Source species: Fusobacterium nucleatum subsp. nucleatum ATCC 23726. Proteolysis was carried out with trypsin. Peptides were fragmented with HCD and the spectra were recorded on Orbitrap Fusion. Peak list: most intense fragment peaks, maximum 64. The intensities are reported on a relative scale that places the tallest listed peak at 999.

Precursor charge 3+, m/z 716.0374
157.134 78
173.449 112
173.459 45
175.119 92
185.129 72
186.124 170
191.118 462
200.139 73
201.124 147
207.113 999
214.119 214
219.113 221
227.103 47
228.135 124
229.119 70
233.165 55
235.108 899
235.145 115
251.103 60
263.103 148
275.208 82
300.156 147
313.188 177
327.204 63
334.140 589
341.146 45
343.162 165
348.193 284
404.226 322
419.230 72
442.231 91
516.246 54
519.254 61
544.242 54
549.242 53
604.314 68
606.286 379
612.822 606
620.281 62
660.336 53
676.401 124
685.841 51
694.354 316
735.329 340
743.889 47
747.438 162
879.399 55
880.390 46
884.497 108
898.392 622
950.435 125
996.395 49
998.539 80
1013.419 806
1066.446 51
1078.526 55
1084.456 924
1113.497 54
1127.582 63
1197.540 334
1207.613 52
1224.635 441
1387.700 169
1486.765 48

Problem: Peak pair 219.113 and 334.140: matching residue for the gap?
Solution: They sit 115.027 apart, and that matches aspartate (D) (residue mass 115.027).

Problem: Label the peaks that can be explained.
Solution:
- 612.82: y12++
- 334.14: b3
- 191.12: a2
- 1224.64: y12
- 694.35: y13++
- 219.11: b2
- 313.19: int. NVV
- 1387.70: y13
- 343.16: int. DLN
- 747.44: y8
- 676.40: y7
- 884.50: y9
- 442.23: int. DLNV
- 275.21: y2
- 998.54: y10
- 604.31: y12-NH3++
- 327.20: int. LNV
- 1127.58: y11
- 620.28: int. PENHAA
- 544.24: b5-NH3
- 660.34: b6
- 549.24: int. PENHA
- 1207.61: y12-NH3
- 685.84: y13-NH3++
- 1486.77: y14
- 743.89: y14++
- 341.15: int. PEN

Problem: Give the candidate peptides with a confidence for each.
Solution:
#1 AFDLNVVYPENHAASTAAKK | 0.99